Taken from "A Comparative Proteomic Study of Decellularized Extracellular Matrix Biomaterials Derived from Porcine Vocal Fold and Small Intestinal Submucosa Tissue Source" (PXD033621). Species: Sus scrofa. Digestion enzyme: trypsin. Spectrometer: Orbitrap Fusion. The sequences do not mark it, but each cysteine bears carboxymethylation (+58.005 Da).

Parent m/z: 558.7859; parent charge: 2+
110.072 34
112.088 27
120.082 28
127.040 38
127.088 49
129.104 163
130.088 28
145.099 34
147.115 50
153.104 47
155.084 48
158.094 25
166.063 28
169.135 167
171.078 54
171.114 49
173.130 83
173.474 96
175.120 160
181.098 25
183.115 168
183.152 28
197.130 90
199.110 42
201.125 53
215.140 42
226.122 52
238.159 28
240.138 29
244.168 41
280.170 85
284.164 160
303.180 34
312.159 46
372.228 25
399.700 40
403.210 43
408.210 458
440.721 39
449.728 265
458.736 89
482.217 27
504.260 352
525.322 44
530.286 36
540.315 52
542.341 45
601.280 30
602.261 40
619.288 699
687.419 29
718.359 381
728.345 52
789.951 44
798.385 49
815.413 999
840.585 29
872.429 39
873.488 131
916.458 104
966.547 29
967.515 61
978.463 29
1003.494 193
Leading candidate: ISTPVDTNNR
Probability: 0.99
Modifications: none | Formula: C45H77N15O18 | Calculated mass: 1115.5571 Da | Precursor error: +0.1 ppm | Bond coverage: 8 of 9 | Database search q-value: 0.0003 | Neutral mass: 1115.557 Da | Order not fixed by the main ion series: none
Ion assignments: immonium R-NH3 = 112.088; y1-NH3 = 158.094; int PV-CO = 169.135; int TP-CO = 171.114; a2 = 173.130; y1 = 175.120; int TP-H2O = 181.098; b2-H2O = 183.115; int PV = 197.130; int TP = 199.110; b2 = 201.125; b3-H2O = 284.164; int PVD = 312.159; y7-NH3 2+ = 399.700; y3 = 403.210; y7 2+ = 408.210; y8-H2O 2+ = 449.728; y8 2+ = 458.736; y4 = 504.260; y5-H2O = 601.280; y5-NH3 = 602.261; y5 = 619.288; y6 = 718.359; y7-NH3 = 798.385; y7 = 815.413; y8 = 916.458; y9 = 1003.494